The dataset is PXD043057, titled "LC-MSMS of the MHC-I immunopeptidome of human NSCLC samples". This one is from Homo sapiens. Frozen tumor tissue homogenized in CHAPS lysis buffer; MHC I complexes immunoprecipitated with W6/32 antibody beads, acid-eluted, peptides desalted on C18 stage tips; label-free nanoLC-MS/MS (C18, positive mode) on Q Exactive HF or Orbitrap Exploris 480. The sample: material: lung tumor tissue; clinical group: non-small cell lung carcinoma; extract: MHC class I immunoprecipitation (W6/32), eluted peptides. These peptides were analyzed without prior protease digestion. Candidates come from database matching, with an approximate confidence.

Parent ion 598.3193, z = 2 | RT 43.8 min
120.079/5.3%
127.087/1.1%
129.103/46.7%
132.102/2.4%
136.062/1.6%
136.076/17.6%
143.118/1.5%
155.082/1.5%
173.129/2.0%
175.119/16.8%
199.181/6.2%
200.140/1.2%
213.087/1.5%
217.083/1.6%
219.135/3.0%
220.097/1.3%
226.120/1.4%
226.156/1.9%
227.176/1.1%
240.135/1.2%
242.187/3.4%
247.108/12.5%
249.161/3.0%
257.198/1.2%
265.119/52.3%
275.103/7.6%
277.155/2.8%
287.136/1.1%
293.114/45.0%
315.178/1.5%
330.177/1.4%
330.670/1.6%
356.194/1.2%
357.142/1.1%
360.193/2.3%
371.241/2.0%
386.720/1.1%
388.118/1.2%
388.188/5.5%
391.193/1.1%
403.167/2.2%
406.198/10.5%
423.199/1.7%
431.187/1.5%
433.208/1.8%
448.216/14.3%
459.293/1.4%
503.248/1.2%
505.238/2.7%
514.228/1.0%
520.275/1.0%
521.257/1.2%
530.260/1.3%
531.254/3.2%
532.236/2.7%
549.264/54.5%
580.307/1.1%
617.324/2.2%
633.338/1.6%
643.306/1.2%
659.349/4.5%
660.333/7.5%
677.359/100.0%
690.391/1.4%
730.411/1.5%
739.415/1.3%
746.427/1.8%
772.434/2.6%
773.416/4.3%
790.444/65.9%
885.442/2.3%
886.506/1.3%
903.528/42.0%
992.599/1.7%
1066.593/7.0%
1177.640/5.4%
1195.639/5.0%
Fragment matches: 175.119: y1, 391.193: y3, 448.216: y4, 549.264: y5, 677.359: y6, 790.444: y7, 903.528: y8, 1066.593: y9, 293.114: b2, 406.198: b3, 287.136: y2-NH3, 431.187: y4-NH3, 531.254: y5-H2O, 532.236: y5-NH3, 659.349: y6-H2O, 660.333: y6-NH3, 330.177: y6-H2O²⁺, 330.670: y6-NH3²⁺, 772.434: y7-H2O, 773.416: y7-NH3, 386.720: y7-H2O²⁺, 886.506: y8-NH3, 275.103: b2-H2O, 388.188: b3-H2O, 730.411: b6-H2O, 265.119: a2, 1195.639: prec, 199.181: int(LI-CO), 217.083: int(SE), 227.176: int(LI), 242.187: int(IK), 249.161: int(YL-CO), 277.155: int(YL), 136.076: imm. Y
Putative peptide: EYLIKTGSER
Confidence: firm, 99%
Mods: none
Formula: C52H86N14O18
Calculated monoisotopic mass: 1194.6245 Da
Precursor mass error: -0.3 ppm
Matched intensity: 79%
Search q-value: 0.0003
Protein's organism: Homo sapiens
Observed mass: 1194.624 Da
Order not fixed by the main ion series: S8-E9